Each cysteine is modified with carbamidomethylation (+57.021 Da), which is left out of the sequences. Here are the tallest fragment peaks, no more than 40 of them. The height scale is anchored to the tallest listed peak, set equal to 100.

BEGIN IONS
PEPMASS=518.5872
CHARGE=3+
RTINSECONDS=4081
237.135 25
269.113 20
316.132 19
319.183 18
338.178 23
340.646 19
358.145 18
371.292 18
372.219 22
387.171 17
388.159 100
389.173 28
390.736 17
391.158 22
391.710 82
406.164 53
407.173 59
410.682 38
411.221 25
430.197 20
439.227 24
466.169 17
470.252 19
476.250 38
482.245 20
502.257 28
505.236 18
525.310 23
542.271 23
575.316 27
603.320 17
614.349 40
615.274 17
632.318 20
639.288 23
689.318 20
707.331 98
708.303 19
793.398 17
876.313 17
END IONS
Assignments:
mz,ion
269.113,y2 +SY
406.164,y3 +H
505.236,y4 +V
707.331,y6 +TT
603.320,b6
388.159,y3-H2O
689.318,y6-H2O
410.682,y7-H2O^2
575.316,a6
338.178,internal TVH
439.227,internal TTVH
Ranked matches:
#1 FGIVEGLMTTVHSY - 0.85
Molecular formula: C71H108N16O21S
Error: -12.7 ppm
Observed mass: 1552.740 Da
Specificity: one end was not made by the enzyme
Order taken from the database: F1-G6, L7-M8, S13-Y14

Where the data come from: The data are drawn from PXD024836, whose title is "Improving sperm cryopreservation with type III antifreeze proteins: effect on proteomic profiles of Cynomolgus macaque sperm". The sample: organism: Macaca fascicularis; material: sperm. The sample was digested using trypsin. What were the spectra measured on? timsTOF Pro.